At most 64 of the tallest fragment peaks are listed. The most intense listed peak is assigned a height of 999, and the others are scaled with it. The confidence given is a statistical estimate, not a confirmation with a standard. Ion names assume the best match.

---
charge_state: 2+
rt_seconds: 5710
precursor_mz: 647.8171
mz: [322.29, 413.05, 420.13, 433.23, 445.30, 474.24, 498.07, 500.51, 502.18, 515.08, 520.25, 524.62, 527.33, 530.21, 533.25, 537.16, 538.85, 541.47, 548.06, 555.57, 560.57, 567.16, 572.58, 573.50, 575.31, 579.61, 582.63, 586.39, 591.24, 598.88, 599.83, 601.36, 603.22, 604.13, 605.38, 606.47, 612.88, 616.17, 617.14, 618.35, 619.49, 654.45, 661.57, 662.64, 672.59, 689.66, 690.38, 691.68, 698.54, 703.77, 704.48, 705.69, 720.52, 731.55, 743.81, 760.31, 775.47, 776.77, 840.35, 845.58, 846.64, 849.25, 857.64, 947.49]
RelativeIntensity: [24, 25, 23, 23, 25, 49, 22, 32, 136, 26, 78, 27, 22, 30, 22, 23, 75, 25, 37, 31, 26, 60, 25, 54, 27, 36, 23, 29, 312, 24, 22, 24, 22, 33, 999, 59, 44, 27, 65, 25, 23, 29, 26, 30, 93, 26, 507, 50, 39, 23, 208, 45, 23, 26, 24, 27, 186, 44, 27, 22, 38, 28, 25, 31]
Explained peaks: y4 at 605.38, b7 at 690.38, b6 at 591.24, y5 at 704.48, y6 at 775.47, b5-H2O at 502.18, b5 at 520.25, y4 iso1 at 606.47, y8 at 947.49
Assignment: (+42.01)-SAM(+15.99)TAAVPFWR
Confidence: 99%
Alternatives: none close
PTMs: acetylation on the N-terminus and oxidation on M3; Formula: C59H87N15O16S; Theoretical neutral mass: 1293.6176 Da; Error: +1.6 ppm; Share of listed intensity explained: 59%; Bond coverage: 4 of 10; Order not fixed by the main ion series: S1-M3, T4-A5, P8-R11

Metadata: Species listed for the study: Triticum aestivum and [Pennisetum] glaucum subsp. monodii. Sample details: extract: total protein, SDS-PAGE pre-fractionated, in-gel tryptic digest. Peptides were produced with trypsin as the protease. Acquisition: CID on LTQ Orbitrap Elite. Fragments were measured at unit resolution, so match them within 0.5 m/z.